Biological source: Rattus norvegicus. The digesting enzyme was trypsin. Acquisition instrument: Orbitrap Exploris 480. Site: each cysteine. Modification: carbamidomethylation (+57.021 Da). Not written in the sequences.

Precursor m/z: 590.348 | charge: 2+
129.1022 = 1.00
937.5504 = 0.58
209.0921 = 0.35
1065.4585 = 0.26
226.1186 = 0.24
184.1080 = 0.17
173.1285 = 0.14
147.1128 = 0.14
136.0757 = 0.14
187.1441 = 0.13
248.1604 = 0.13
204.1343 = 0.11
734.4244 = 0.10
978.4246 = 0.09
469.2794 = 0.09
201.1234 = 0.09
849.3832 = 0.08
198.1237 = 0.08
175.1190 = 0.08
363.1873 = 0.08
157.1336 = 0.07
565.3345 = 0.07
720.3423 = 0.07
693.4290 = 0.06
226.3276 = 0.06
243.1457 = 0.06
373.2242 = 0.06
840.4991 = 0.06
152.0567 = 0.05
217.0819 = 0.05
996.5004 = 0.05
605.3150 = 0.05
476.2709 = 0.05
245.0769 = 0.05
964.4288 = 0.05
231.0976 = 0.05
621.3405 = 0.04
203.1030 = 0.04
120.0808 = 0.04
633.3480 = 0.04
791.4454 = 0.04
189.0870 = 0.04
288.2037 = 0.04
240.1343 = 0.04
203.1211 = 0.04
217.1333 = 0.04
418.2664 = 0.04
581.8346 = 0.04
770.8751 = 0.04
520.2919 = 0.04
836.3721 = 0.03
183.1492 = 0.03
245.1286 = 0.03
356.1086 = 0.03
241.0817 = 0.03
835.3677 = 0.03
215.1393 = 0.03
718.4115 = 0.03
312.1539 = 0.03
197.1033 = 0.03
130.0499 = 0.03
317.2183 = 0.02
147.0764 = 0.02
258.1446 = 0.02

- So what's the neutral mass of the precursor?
  That works out to 1178.681 Da: (m/z − 1.00728) × 2.

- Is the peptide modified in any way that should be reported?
  No modification to report.

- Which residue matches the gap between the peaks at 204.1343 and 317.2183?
  The difference is 113.0840, which corresponds to leucine or isoleucine (L/I), residue mass 113.0841.

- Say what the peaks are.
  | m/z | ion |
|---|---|
| 147.1128 | y(1) |
| 204.1343 | y(2) |
| 317.2183 | y(3) |
| 418.2664 | y(4) |
| 565.3345 | y(5) |
| 693.4290 | y(6) |
| 840.4991 | y(7) |
| 937.5504 | y(8) |
| 469.2794 | y(8)^2 |
| 243.1457 | b(2) |
| 129.1022 | y(1)-H2O |
| 226.1186 | b(2)-NH3 |
| 581.8346 | prec-NH3^2 |
| 373.2242 | int. KPF |
| 520.2919 | int. PFKF |
| 621.3405 | int. PFKFT |
| 734.4244 | int. PFKFTL |
| 120.0808 | immonium F |

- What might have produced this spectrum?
  NKPFKFTLGK (confidence 99%)
Likely interfering peptide: ISEEDELDTK, 2+, precursor 589.77. Ions: b(2) 201.1234, y(2) 248.1604, y(3) 363.1873, y(4) 476.2709, y(5) 605.3150, y(6) 720.3423, y(7) 849.3832, y(8) 978.4246, y(9) 1065.4585